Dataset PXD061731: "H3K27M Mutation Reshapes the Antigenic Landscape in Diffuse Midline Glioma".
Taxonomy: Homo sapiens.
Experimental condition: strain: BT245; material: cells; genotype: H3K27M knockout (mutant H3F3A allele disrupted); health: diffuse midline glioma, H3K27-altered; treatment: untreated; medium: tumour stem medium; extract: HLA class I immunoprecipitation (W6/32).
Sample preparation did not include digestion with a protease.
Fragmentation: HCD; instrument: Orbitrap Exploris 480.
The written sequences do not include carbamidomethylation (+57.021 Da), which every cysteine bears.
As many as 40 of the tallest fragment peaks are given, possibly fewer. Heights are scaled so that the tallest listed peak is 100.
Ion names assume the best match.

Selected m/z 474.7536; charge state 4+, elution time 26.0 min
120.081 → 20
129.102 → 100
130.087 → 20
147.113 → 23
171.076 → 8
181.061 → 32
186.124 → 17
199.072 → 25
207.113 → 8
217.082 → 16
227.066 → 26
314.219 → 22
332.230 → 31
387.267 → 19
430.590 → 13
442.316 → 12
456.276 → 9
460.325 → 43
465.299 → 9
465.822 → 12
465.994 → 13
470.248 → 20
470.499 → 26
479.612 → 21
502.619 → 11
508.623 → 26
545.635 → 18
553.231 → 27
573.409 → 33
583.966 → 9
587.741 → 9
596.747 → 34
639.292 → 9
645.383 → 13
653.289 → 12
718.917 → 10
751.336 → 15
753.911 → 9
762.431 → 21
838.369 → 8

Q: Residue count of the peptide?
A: It has 17 residues.

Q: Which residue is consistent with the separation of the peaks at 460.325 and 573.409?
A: It works out to 113.084, which fits leucine or isoleucine (L/I) (residue mass 113.084).

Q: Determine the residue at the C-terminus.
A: Lysine (K).

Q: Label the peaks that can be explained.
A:
147.113	y_1+
332.230	y_3+
460.325	y_4+
573.409	y_5+
387.267	y_7++
645.383	y_12++
430.590	y_12+++
718.917	y_13++
479.612	y_13+++
762.431	y_14++
508.623	y_14+++
583.966	b_16+++
129.102	y_1-H2O+
130.087	y_1-NH3+
314.219	y_3-H2O+
442.316	y_4-H2O+
227.066	b_2-NH3+
553.231	b_10-H2O++
596.747	b_11-H2O++
653.289	b_12-H2O++
470.248	precursor-H2O++++
470.499	precursor-NH3++++
186.124	KG internal
199.072	ES-H2O internal
217.082	ES internal
120.081	immonium F

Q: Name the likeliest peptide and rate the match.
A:
#1 QDESFTRGSDSLIKGKK, probability 99%